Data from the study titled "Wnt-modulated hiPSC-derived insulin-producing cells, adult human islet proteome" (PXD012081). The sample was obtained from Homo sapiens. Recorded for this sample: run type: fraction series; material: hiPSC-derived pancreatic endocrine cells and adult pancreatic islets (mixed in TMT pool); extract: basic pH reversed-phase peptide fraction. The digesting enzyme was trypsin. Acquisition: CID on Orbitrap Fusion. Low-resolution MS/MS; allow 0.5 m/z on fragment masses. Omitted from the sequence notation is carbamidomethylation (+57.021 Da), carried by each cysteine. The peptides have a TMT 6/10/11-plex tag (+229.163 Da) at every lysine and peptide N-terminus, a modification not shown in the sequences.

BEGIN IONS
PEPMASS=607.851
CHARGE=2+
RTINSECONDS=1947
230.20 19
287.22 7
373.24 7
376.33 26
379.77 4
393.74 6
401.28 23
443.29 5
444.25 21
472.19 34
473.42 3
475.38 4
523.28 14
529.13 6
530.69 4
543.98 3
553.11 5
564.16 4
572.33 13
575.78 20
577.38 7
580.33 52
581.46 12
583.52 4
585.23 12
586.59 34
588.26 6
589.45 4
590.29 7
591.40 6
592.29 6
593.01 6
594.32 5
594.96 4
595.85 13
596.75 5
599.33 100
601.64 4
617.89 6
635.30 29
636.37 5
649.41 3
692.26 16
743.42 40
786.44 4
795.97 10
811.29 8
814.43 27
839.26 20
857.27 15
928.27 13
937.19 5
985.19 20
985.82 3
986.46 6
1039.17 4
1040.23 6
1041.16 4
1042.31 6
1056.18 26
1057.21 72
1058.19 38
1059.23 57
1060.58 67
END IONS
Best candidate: GNAYGFK
Probability: 0.99
Formula: C51[13C]8H89N11[15N]2O14
Theoretical neutral mass: 1213.6861 Da
Intensity explained: 32%
Bonds covered: 6 of 6
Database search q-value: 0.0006
Source protein: Disheveled-associated activator of morphogenesis 1 (DAAM1, Q9Y4D1)
Protein's organism: Homo sapiens
Matched peaks:
y1 376.33
y2 523.28
y3 580.33
y4 743.42
y5 814.43
b1 287.22
b2 401.28
b3 472.19
b4 635.30
b5 692.26
b6 839.26
a2 373.24
a3 444.25
y3 M+1 581.46
b4 M+1 636.37